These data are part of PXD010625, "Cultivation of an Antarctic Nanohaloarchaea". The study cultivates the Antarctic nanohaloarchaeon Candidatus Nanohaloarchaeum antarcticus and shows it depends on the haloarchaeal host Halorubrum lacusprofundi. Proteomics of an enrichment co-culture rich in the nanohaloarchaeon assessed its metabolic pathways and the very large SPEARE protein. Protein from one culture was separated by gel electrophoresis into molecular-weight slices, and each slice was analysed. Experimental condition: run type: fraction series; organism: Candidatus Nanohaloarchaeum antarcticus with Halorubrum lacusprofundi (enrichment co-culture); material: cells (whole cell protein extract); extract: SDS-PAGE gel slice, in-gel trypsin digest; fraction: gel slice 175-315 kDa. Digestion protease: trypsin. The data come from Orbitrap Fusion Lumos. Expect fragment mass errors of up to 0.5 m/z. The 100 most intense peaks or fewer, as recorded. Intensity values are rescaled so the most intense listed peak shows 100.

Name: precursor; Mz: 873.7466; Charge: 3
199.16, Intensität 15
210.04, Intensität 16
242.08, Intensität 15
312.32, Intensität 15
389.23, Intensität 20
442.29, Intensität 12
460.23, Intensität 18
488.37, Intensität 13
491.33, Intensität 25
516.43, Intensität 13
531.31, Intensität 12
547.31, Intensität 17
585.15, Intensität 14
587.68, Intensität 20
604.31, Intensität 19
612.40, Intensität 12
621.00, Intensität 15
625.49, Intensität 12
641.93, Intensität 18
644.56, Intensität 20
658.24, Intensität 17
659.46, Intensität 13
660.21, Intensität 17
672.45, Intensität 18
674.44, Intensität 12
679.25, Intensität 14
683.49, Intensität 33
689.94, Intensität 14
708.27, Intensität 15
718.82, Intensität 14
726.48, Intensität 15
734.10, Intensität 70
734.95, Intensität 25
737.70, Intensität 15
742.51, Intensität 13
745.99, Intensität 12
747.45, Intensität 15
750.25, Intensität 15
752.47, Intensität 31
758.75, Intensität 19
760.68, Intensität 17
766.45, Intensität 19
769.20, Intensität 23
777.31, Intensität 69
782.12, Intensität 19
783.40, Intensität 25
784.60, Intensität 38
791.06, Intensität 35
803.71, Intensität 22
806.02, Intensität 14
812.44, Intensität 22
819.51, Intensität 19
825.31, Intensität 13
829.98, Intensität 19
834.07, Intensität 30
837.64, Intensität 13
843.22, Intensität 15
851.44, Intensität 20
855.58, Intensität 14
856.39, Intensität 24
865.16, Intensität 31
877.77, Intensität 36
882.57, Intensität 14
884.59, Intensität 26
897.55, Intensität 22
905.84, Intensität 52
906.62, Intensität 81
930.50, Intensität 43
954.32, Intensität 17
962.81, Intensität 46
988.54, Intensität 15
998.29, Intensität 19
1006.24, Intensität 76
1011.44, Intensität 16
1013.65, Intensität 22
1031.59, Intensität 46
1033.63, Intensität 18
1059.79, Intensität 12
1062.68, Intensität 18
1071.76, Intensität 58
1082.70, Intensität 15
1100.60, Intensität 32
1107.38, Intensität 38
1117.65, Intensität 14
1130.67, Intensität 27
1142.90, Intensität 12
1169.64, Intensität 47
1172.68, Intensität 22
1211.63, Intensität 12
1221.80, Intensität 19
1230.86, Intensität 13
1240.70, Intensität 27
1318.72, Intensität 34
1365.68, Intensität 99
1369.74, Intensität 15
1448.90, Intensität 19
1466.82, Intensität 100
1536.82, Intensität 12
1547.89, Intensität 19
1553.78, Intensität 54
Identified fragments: 491.33: y4; 604.31: y5; 1169.64: y10; 1240.70: y11; 621.00: y11++; 1369.74: y12; 1466.82: y13; 734.10: y13++; 1553.78: y14; 777.31: y14++; 834.07: y15++; 877.77: y16++; 905.84: y17++; 962.81: y18++; 1006.24: y19++; 1071.76: y20++; 1107.38: y21++; 1142.90: y22++; 1100.60: b22++; 389.23: b4-H2O; 460.23: b5-H2O
Suggested sequence: FSTAAMSLGSISPEAHENNAIAMNR
Estimated confidence: 99%
PTMs: none | Elemental formula: C109H175N33O38S2 | Calculated mass: 2618.2217 Da | Share of listed intensity explained: 34% | Bonds covered: 16 of 24 | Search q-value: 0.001 | Measured neutral mass: 2618.218 Da